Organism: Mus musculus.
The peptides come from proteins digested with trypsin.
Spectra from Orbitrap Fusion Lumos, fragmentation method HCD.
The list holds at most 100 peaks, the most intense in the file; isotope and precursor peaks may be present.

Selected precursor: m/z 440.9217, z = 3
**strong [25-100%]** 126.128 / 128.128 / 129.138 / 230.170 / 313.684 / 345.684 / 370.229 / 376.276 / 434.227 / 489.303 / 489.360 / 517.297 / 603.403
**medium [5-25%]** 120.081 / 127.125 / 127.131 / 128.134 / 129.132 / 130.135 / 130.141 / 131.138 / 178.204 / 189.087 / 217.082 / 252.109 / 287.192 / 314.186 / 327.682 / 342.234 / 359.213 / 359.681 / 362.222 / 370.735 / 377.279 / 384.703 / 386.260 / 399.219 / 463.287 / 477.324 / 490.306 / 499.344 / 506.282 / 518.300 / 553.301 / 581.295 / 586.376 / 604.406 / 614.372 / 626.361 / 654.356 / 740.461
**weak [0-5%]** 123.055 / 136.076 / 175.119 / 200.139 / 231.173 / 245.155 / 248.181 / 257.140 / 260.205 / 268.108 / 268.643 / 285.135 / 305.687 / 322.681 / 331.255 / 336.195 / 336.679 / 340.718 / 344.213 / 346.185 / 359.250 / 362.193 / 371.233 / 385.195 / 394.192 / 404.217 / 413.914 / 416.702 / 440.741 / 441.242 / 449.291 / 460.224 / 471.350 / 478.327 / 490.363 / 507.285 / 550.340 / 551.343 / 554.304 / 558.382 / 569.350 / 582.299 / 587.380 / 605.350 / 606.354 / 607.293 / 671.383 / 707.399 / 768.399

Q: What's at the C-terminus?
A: Lysine (K)

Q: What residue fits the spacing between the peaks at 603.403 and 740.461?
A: Between the peaks lies a gap of 137.058, matching histidine (H), for which the residue mass is 137.059.

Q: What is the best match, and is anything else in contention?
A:
#1 (tmt)-GM(ox)FHNIK(tmt)	very high

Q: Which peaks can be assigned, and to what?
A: 120.081 is imm F, 126.128 is reporter, 127.125 is reporter, 127.131 is reporter, 128.128 is reporter, 128.134 is reporter, 129.132 is reporter, 129.138 is reporter, 130.135 is reporter, 130.141 is reporter, 131.138 is reporter, 230.170 is cleaved tag, 231.173 is cleaved tag+i, 287.192 is b1, 359.250 is y1-NH3, 359.681 is b4²⁺, 362.222 is y4-NH3²⁺, 370.229 is b2-CH4SO, 371.233 is b2-CH4SO+i, 376.276 is y1, 377.279 is y1+i, 416.702 is b5²⁺, 434.227 is b2, 471.350 is y2-H2O, 489.360 is y2, 490.363 is y2+i, 517.297 is b3-CH4SO, 518.300 is b3-CH4SO+i, 553.301 is a3, 554.304 is a3+i, 581.295 is b3, 582.299 is b3+i, 586.376 is y3-NH3, 587.380 is y3-NH3+i, 603.403 is y3, 604.406 is y3+i, 654.356 is b4-CH4SO, 740.461 is y4, 768.399 is b5-CH4SO

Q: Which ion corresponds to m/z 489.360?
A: m/z 489.360 is labelled y2, which refers to the last 2 residues (IK), charge 1+.

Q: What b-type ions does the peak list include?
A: b1, b2, b3, b4 and b5.

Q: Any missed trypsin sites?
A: None were missed.